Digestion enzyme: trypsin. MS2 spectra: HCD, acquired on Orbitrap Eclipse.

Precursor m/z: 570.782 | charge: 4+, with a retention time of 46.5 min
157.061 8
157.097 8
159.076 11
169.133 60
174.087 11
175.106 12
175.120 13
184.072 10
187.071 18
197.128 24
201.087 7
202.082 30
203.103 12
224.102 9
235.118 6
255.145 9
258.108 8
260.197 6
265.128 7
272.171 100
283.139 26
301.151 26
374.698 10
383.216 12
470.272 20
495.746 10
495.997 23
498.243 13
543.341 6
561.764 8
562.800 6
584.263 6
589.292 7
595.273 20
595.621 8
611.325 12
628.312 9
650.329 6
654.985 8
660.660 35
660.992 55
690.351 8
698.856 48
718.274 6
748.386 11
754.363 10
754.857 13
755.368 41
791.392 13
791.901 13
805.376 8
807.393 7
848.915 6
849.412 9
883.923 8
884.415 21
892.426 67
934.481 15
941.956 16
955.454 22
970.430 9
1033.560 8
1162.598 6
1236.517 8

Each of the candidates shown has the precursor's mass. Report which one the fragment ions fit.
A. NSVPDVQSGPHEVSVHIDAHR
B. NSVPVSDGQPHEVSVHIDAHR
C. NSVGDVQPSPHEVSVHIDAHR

Answer: B
The counts of b and y ions that match are 17 for A, 20 for B and 15 for C.

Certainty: 99%
Peak assignments: 159.076 int. DA-CO; 169.133 int. VP-CO; 174.087 a2; 175.120 y1; 184.072 b2-H2O; 187.071 int. DA; 197.128 int. VP; 202.082 b2; 235.118 int. PH; 283.139 b3-H2O; 301.151 b3; 374.698 y6^2; 383.216 y3; 495.746 y18^4; 495.997 y18^4 iso1; 498.243 y4; 611.325 y5; 628.312 y17^3; 650.329 y11^2; 660.660 y18^3; 660.992 y18^3 iso1; 690.351 y12-NH3^2; 698.856 y12^2; 748.386 y6; 754.363 y13-NH3^2; 791.392 y14^2; 791.901 y14^2 iso1; 848.915 y15^2; 849.412 y15^2 iso1; 883.923 y16-NH3^2; 884.415 b9; 892.426 y16^2; 934.481 y8; 941.956 y17^2; 1033.560 y9; 1162.598 y10